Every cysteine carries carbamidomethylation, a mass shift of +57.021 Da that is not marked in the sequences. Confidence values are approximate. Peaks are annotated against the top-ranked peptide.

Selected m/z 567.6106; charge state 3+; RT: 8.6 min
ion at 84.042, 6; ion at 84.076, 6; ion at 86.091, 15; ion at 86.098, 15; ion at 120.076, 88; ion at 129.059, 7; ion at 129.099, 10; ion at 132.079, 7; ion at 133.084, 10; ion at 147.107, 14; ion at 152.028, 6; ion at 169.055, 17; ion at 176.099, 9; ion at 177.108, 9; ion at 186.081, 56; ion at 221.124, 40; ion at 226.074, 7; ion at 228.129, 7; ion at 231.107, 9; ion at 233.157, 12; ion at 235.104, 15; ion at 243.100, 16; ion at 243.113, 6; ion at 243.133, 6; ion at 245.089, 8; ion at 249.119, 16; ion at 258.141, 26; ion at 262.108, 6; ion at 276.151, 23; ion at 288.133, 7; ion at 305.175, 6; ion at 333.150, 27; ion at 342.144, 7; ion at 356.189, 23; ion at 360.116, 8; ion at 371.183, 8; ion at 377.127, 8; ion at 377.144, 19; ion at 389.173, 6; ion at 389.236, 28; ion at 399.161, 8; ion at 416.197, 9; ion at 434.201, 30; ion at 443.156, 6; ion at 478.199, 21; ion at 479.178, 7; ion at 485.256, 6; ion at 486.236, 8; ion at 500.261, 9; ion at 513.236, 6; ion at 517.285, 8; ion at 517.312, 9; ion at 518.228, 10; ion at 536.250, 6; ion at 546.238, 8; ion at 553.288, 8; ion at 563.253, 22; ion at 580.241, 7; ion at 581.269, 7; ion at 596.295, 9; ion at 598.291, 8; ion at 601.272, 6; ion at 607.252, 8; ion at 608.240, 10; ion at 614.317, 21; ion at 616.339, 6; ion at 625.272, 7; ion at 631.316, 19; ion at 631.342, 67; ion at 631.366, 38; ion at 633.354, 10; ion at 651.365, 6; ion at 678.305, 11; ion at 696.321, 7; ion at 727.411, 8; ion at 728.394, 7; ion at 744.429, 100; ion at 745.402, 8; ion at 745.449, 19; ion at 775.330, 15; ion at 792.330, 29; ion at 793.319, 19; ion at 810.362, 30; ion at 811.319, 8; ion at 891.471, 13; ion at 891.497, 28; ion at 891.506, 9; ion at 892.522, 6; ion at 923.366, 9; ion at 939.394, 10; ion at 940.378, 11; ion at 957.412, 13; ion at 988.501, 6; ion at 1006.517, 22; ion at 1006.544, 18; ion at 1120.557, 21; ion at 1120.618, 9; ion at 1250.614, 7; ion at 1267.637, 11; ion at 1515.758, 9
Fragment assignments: 86.098 imm L/I; 258.141 y2-H2O+; 276.151 y2+; 333.150 b3+; 356.189 int(LNQ); 377.144 int(FND); 389.236 y3+; 416.197 b4-H2O+; 434.201 b4+; 563.253 b5-H2O+; 581.269 b5+; 614.317 y5-NH3+; 631.342 y5+; 727.411 y6-NH3+; 744.429 y6+; 792.330 b7-H2O+; 793.319 b7-NH3+; 891.497 y7+; 939.394 b8-H2O+; 940.378 b8-NH3+; 957.412 b8+; 988.501 y8-H2O+; 1006.517 y8+; 1120.557 y9+; 1250.614 y10-NH3+; 1267.637 y10+; 1515.758 y12+
Top candidate: GQFTFNDFLNQIEK, almost certain, 99%
Modifications: none
Elemental formula: C78H113N19O24
Theoretical neutral mass: 1699.8206 Da
Precursor mass error: -6.2 ppm
Share of listed intensity explained: 41%
From protein: Signal recognition particle protein (ffh, P56005)
Organism: Helicobacter pylori
Precursor neutral mass: 1699.810 Da

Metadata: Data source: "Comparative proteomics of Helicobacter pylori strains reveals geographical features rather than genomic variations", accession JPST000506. Sample details: organism: Helicobacter pylori. Peptides were produced with trypsin as the protease.